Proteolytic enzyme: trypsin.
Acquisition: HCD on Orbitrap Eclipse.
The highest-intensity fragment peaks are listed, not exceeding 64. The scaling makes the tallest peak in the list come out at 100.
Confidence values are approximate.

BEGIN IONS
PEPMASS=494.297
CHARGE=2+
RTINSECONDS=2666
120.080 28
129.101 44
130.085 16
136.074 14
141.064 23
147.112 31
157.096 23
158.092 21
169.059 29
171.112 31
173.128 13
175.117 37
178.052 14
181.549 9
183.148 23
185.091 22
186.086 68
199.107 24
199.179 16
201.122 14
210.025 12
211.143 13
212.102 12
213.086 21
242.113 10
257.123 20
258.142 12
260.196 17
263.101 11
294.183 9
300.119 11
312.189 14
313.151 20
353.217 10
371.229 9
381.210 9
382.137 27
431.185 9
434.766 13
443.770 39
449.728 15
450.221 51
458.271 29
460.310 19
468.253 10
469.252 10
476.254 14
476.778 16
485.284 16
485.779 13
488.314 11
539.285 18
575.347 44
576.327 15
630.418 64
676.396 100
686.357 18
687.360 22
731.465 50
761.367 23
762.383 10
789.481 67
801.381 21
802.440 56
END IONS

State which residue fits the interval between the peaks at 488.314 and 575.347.
Here the gap is 87.033, a match for serine (S) with its residue mass of 87.032.

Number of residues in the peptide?
9 residues.

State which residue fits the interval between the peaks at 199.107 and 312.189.
Spacing 113.082 -> leucine or isoleucine (L/I), residue mass 113.084.

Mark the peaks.
  158.092 y1-NH3
  171.112 a2
  175.117 y1
  199.107 b2
  294.183 b3-H2O
  312.189 b3
  434.766 y8-H2O 2+
  443.770 y8 2+
  485.284 prec-H2O 2+
  485.779 prec-NH3 2+
  488.314 y4
  575.347 y5
  676.396 y6
  789.481 y7

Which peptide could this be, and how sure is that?
TPLTSITVR
Assignment confidence: 99%

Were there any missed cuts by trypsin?
Zero.